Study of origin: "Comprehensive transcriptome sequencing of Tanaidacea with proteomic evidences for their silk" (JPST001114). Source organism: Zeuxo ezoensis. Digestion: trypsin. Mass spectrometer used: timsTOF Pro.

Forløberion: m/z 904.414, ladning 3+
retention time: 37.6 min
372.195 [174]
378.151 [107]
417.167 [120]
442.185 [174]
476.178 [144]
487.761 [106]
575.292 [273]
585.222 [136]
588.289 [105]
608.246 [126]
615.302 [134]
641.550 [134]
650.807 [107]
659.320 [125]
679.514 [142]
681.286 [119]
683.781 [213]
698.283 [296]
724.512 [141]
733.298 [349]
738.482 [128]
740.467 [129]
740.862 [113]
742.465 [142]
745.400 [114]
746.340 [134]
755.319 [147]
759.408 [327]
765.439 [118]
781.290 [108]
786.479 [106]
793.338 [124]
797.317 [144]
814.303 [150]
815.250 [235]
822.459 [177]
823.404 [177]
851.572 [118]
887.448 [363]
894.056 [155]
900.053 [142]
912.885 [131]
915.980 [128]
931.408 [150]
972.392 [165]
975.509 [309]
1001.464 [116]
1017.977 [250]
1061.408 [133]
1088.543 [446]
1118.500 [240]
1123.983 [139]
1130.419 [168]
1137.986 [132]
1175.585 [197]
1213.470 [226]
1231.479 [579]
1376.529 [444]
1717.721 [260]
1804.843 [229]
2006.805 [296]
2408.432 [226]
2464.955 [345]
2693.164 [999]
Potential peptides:
  SN(-nh3)GYANSHASSATYAASNSGAALHGYAK: 35%
Observed mass: 2710.220 Da
Peak annotations:
575.292,y5
759.408,y7
487.761,y10^2
1088.543,y11
1175.585,y12
588.289,y12^2
659.320,y14^2
740.862,y15^2
1017.977,y21^2
476.178,b5
814.303,b8
972.392,b10
1231.479,b13
733.298,b15^2
912.885,b19^2
615.302,y13-17^2
650.807,y14-17^2
1213.470,b13-18
1376.529,b14-18
2006.805,b22-17